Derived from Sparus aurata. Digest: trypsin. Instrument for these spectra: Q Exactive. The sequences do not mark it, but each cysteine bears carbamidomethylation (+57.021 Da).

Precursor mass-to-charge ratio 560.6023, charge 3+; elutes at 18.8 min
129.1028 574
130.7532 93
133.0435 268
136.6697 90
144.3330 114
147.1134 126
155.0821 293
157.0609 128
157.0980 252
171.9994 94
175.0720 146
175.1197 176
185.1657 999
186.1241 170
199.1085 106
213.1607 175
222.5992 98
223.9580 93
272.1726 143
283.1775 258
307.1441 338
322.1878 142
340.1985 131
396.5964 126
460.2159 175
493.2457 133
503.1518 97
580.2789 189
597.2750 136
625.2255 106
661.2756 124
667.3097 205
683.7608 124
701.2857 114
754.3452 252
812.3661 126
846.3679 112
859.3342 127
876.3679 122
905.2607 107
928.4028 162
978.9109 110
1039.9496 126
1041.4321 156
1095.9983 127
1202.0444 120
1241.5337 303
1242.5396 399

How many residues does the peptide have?
The peptide has 17 residues.

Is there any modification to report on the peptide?
Nope.

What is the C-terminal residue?
Lysine (K)

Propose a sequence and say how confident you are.
* VGPGKPTDSSSSSSVCK	confident, 99%

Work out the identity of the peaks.
147.1134 → y1
307.1441 → y2
493.2457 → y4
580.2789 → y5
667.3097 → y6
754.3452 → y7
928.4028 → y9
1241.5337 → y12
157.0980 → b2
129.1028 → a2
283.1775 → int. PGK
340.1985 → int. GPGK
133.0435 → C(cam) immonium
1242.5396 → y12 iso1

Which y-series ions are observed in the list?
y1, y2, y4, y5, y6, y7, y9 and y12.